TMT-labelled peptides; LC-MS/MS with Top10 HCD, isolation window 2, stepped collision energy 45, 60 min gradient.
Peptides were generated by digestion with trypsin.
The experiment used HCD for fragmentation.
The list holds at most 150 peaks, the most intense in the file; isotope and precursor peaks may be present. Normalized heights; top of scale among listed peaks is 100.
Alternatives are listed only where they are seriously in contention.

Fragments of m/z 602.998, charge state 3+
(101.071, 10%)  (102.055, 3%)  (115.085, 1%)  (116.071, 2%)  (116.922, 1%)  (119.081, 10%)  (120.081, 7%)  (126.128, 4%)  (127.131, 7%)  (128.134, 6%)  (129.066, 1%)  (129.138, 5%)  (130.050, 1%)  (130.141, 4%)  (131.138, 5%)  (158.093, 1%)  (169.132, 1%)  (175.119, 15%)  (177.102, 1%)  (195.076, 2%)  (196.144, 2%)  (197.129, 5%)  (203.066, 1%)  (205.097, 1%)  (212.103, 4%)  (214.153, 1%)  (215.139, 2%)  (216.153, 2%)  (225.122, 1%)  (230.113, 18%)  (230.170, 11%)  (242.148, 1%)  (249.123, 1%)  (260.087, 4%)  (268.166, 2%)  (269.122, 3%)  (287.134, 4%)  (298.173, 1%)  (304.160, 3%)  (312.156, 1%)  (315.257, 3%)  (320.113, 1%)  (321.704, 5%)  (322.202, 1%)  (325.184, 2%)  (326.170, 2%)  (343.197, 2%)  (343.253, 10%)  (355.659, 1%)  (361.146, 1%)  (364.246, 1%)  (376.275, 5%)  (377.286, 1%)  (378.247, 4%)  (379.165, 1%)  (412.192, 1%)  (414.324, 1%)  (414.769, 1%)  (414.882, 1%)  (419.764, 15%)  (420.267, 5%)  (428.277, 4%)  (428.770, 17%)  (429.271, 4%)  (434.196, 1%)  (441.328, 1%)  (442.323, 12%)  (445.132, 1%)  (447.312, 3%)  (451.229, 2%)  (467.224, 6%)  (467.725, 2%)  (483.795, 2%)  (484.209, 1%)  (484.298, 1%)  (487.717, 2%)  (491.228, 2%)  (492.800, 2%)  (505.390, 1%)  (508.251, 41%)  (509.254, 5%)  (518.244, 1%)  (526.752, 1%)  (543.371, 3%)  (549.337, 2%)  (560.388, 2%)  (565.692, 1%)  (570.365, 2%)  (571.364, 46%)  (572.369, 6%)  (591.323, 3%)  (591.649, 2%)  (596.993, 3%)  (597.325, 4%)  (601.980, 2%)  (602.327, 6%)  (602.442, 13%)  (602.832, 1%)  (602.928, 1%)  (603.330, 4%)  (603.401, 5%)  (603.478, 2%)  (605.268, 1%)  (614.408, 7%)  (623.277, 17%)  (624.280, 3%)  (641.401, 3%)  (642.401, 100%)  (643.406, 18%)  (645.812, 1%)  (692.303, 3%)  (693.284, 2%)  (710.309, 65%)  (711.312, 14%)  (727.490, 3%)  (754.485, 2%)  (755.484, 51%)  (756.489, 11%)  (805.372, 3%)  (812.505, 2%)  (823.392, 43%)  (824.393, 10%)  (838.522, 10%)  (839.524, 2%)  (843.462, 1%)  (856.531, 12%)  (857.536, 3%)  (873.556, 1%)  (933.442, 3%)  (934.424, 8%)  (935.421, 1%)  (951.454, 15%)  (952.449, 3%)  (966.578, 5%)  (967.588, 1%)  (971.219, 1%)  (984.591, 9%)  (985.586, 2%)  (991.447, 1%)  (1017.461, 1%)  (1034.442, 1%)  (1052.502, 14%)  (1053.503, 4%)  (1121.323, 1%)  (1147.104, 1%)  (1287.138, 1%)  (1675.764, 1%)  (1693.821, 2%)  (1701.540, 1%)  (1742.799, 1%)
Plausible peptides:
1) [TMT6plex]-LVEAITQLSDGFER, probability 90%
Modified residues: a TMT 6/10/11-plex tag on the N-terminus
Explained intensity: 79%
Bonds covered: 13 of 13
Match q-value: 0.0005
Neutral mass: 1805.972 Da
Order not shown by the fragments: none
What each peak is:
ion	m/z
imm Q	101.071
imm E	102.055
imm F	120.081
tag reporter	126.128
tag reporter	127.131
tag reporter	128.134
tag reporter	129.138
tag reporter	130.141
tag reporter	131.138
y1-NH3	158.093
y1	175.119
GF-CO internal	177.102
IT-H2O internal	197.129
SD internal	203.066
GF internal	205.097
TQ-H2O internal	212.103
QL-CO internal	214.153
IT internal	215.139
TQ internal	230.113
tag ion	230.170
QL internal	242.148
SDG internal	260.087
y2-NH3	287.134
y2	304.160
a1	315.257
ITQ-H2O internal	325.184
ITQ internal	343.197
b1	343.253
y6^2+	355.659
a2	414.324
b2	442.323
y3	451.229
y8-H2O^2+	467.224
y8-H2O^2+ isotope	467.725
y4-NH3	491.228
y4	508.251
y4 isotope	509.254
y9-NH3^2+	518.244
y9^2+	526.752
a3	543.371
b3	571.364
b3 isotope	572.369
precursor-H2O^3+	596.993
precursor-NH3^3+	597.325
y5-H2O	605.268
a4	614.408
y5	623.277
y5 isotope	624.280
b4	642.401
b4 isotope	643.406
y6-H2O	692.303
y6-NH3	693.284
y6	710.309
y6 isotope	711.312
a5	727.490
b5	755.484
b5 isotope	756.489
y7	823.392
y7 isotope	824.393
b6-H2O	838.522
b6-H2O isotope	839.524
b6	856.531
b6 isotope	857.536
y8-H2O	933.442
y8-NH3	934.424
y8-NH3 isotope	935.421
y8	951.454
y8 isotope	952.449
b7-H2O	966.578
b7-H2O isotope	967.588
b7	984.591
b7 isotope	985.586
y9	1052.502
y9 isotope	1053.503